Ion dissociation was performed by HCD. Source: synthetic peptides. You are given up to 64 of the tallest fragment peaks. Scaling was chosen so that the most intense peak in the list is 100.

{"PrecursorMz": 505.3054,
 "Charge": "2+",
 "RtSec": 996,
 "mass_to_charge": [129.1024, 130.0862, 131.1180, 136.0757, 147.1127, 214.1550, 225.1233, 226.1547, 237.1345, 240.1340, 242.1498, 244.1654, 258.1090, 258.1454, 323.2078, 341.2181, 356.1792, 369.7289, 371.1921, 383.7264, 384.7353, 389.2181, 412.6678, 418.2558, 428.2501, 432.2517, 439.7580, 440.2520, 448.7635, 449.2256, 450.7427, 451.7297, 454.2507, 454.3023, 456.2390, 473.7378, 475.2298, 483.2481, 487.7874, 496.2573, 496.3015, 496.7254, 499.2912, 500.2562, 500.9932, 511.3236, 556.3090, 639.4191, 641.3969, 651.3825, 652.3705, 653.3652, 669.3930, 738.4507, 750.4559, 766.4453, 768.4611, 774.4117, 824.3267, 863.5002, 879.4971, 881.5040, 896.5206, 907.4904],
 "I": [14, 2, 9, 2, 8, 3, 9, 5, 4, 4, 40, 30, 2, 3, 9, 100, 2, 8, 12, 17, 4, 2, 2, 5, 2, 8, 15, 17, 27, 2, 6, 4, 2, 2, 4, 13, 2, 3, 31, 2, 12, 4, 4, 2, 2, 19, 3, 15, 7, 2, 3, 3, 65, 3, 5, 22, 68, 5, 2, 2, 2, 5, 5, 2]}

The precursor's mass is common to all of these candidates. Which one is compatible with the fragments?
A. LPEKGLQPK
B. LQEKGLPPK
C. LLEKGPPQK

Answer B: LQEKGLPPK. How many b and y ions does each candidate match? 8 for A, 19 for B and 5 for C.

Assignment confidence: 0.99
Ion assignments:
341.22	y3
768.46	y7
669.39	b6
242.15	b2
244.17	y2
448.76	y8^2
766.45	b7
511.32	y5
440.25	y8-NH3^2
383.73	b7^2
439.76	y8-H2O^2
639.42	y6
129.10	y1-H2O
496.30	prec-H2O^2
371.19	b3
225.12	b2-NH3
323.21	y3-H2O
147.11	y1
432.25	b8^2
641.40	a6
750.46	y7-H2O
896.52	y8
226.15	y2-H2O
240.13	int. EK-H2O
499.29	b4
384.74	y7^2
556.31	b5
214.16	a2
258.15	int. EK
652.37	b6-NH3
738.45	a7
651.38	b6-H2O
130.09	y1-NH3
454.30	y4
258.11	int. QE
863.50	b8
879.50	y8-NH3
428.25	int. EKGL